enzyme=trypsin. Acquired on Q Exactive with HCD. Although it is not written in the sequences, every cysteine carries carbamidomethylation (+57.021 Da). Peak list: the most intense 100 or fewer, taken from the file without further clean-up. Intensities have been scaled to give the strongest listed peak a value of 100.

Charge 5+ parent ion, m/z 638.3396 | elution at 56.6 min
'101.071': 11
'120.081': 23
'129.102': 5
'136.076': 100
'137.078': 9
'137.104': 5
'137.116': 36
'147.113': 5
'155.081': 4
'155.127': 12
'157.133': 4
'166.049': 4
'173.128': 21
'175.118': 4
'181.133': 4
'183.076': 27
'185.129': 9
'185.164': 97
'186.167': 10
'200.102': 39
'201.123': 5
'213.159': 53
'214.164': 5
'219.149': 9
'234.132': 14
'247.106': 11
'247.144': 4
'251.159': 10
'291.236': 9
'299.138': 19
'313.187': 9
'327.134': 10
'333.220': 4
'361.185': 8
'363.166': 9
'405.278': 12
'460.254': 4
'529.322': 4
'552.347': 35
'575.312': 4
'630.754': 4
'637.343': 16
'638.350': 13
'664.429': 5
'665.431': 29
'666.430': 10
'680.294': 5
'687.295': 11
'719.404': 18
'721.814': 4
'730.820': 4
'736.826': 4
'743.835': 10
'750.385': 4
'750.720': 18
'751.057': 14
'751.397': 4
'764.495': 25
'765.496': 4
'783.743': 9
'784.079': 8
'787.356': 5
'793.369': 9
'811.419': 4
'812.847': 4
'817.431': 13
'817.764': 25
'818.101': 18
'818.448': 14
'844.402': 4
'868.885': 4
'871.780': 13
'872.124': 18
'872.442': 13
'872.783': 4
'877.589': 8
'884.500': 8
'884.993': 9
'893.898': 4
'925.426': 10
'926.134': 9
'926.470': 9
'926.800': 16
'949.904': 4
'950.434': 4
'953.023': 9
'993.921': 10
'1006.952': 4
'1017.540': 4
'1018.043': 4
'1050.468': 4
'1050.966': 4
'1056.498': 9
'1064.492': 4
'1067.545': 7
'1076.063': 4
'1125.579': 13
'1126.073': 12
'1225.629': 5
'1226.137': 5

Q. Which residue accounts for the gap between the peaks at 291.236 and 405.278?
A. With a residue mass of 114.043, asparagine (N) matches the gap of 114.042.

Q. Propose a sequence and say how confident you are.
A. VLAQYYTVTDEHHR(+10)SEEELLVIFNK(+8)K(+8)
Estimated probability: 99%
Other candidates: -

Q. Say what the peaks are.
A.
imm(Q)	101.071
imm(F)	120.081
imm(Y)	136.076
imm(Y)+i	137.078
y1-H2O	137.116
y1	155.127
LA-CO internal	157.133
TV-CO internal	173.128
LA internal	185.129
a2	185.164
a2+i	186.167
AQ internal	200.102
TV internal	201.123
b2	213.159
b2+i	214.164
NK(+8) internal	251.159
y2	291.236
YY-CO internal	299.138
LAQ internal	313.187
YY internal	327.134
y5^2	333.220
AQY internal	363.166
y3	405.278
y4	552.347
b5	575.312
y5	665.431
y5+i	666.430
y18^3	750.720
y18^3+i	751.057
y18^3+2i	751.397
y6	764.495
y6+i	765.496
y19^3	783.743
y19^3+i	784.079
y20^3	817.431
y20^3+i	817.764
y20^3+2i	818.101
y21^3	871.780
y7	877.589
y14^2	884.500
y22^3	926.134
y22^3+i	926.470
y22^3+2i	926.800
y15^2	953.023
y16^2	1017.540
y16^2+i	1018.043
y18^2	1125.579
y18^2+i	1126.073
y20^2	1225.629
y20^2+i	1226.137

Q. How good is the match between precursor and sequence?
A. Calculated m/z 638.3385 implies an error of +1.8 ppm.

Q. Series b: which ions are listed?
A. b2 and b5.

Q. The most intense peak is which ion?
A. The peak at m/z 136.076 is assigned to imm(Y), which represents the immonium ion of tyrosine.

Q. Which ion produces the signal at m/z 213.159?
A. m/z 213.159 is identified as b2, representing the first 2 residues (VL), charge 1+.